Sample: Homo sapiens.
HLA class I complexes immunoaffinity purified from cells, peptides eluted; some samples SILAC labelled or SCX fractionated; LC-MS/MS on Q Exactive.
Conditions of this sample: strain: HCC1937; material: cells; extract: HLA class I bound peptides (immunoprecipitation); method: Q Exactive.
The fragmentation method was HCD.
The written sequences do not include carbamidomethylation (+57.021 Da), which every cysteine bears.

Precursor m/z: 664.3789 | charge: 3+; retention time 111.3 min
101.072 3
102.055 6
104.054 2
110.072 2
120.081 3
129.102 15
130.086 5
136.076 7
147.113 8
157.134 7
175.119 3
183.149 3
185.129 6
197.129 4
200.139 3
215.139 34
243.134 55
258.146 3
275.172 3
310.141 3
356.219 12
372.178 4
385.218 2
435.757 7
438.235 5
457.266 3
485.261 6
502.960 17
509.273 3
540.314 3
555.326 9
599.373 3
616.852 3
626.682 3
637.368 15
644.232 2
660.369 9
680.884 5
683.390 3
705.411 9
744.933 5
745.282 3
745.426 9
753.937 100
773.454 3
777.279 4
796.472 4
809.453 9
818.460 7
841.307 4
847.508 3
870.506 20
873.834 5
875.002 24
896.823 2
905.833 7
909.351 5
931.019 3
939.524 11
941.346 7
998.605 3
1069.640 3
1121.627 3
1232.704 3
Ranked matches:
1) IELEPPDKAKPLGTVQQK: 99%
PTMs: none | Formula: C89H151N23O28 | Share of listed intensity explained: 77% | Order taken from the database: P6-D7, G13-T14, V15-Q16
Peak annotations: 147.113 [y1]; 275.172 [y2]; 660.369 [y6]; 773.454 [y7]; 870.506 [y8]; 435.757 [y8²⁺]; 998.605 [y9]; 1069.640 [y10]; 599.373 [y11²⁺]; 705.411 [y13²⁺]; 753.937 [y14²⁺]; 818.460 [y15²⁺]; 875.002 [y16²⁺]; 939.524 [y17²⁺]; 626.682 [y17³⁺]; 243.134 [b2]; 356.219 [b3]; 485.261 [b4]; 1121.627 [b10]; 745.426 [b14²⁺]; 129.102 [y1-H2O]; 130.086 [y1-NH3]; 258.146 [y2-NH3]; 385.218 [y3-H2O]; 744.933 [y14-H2O²⁺]; 809.453 [y15-H2O²⁺]; 931.019 [y17-NH3²⁺]; 215.139 [a2]; 457.266 [a4]; 200.139 [KA internal]; 310.141 [PPD internal]; 372.178 [ELE internal]; 438.235 [PPDK internal]; 509.273 [PPDKA internal]; 540.314 [PDKAK internal]; 637.368 [PPDKAK internal]; 101.072 [immonium Q]; 102.055 [immonium E]